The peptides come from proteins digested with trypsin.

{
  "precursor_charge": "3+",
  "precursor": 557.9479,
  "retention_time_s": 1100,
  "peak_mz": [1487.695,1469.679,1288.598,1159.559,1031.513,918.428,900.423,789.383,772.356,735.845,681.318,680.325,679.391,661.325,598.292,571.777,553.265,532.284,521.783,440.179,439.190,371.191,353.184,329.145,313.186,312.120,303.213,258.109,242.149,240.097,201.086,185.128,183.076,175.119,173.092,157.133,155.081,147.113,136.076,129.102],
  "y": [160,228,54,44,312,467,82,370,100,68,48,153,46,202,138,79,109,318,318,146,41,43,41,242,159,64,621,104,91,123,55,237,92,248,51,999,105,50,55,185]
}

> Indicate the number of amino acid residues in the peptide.
15 residues in total.

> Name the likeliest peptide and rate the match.
AIQAEQLEQEGGDKR [high, 99%]

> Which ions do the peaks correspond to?
175.119	y1
303.213	y2
532.284	y5
661.325	y6
789.383	y7
918.428	y8
1031.513	y9
1159.559	y10
1288.598	y11
680.325	y12(2+)
1487.695	y13
185.128	b2
313.186	b3
772.356	y7-NH3
900.423	y8-H2O
571.777	y10-NH3(2+)
1469.679	y13-H2O
735.845	y13-NH3(2+)
157.133	a2
173.092	internal-AE-CO
183.076	internal-AE-H2O
201.086	internal-AE
240.097	internal-EQ-H2O
242.149	internal-IQ
258.109	internal-EQ
329.145	internal-QAE
353.184	internal-EQL-H2O
371.191	internal-EQL